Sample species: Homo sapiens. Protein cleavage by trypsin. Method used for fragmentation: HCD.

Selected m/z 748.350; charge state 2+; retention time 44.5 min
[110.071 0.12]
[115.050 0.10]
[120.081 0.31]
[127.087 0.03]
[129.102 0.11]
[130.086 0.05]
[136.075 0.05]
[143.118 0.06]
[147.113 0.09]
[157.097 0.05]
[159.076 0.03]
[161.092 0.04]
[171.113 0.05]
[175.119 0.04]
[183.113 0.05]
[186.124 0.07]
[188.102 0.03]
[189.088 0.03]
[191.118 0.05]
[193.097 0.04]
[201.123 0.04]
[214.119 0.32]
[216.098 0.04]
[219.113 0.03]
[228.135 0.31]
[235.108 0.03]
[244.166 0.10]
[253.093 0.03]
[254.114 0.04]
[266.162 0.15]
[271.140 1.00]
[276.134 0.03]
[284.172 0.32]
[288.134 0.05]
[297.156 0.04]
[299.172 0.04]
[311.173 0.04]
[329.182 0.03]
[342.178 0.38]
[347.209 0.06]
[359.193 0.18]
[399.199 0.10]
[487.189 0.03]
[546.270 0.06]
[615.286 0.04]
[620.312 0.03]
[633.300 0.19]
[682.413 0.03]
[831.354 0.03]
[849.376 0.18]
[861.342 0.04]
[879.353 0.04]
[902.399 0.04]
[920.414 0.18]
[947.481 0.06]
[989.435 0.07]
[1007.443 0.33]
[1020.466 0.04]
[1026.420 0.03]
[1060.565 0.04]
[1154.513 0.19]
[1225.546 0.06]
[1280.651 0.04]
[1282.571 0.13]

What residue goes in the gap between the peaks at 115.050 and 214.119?
For a gap of 99.069, the match is valine (V), with residue mass 99.068.

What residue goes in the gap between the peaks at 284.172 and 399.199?
They sit 115.027 apart, and that matches aspartate (D) (residue mass 115.027).

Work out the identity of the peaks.
110.071 H immonium
115.050 b1+
120.081 F immonium
129.102 y1-H2O+
130.086 y1-NH3+
147.113 y1+
157.097 int(VG)
159.076 int(SA)
186.124 a2+
191.118 int(AF-CO)
214.119 b2+
219.113 int(AF)
228.135 int(VGA)
235.108 int(FS)
253.093 int(DH)
266.162 y2-H2O+
271.140 b3+
276.134 int(GAF)
284.172 y2+
342.178 b4+
399.199 y3+
546.270 y4+
615.286 y5-H2O+
633.300 y5+
849.376 y7+
902.399 y8-H2O+
920.414 y8+
989.435 y9-H2O+
1007.443 y9+
1154.513 y10+
1225.546 y11+
1282.571 y12+

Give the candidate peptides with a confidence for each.
[+43.0058]-AVGAFSATDSFDHK
Reliability: very high, 99%
Other possibilities: nothing close

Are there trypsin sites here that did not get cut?
No site was missed.